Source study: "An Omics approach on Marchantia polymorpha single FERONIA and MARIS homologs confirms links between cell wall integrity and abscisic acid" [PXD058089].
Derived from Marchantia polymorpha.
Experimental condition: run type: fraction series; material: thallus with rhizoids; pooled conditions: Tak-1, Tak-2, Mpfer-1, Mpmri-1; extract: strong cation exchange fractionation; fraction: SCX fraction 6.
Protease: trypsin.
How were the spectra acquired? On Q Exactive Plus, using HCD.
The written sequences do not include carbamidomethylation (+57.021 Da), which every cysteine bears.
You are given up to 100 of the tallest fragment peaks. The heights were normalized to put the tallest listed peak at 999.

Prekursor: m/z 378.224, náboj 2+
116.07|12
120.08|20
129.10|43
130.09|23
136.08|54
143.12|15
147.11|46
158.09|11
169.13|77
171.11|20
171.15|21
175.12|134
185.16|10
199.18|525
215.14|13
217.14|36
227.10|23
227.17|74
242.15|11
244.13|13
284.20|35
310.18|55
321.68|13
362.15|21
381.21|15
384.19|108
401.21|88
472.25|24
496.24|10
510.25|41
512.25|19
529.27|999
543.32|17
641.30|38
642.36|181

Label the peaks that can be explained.
143.12 (int IG-CO); 158.09 (y1-NH3); 171.11 (int IG); 175.12 (y1); 199.18 (a2); 227.10 (int PE); 227.17 (b2); 242.15 (int IGA); 284.20 (b3); 321.68 (y6^2+); 384.19 (y3-NH3); 401.21 (y3); 472.25 (y4); 512.25 (y5-NH3); 529.27 (y5); 642.36 (y6)

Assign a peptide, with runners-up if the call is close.
IIGAPER
How sure: 0.99
Competing matches: none in contention

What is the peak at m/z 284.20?
What appears at m/z 284.20 is b3, namely the first 3 residues (IIG), charge 1+.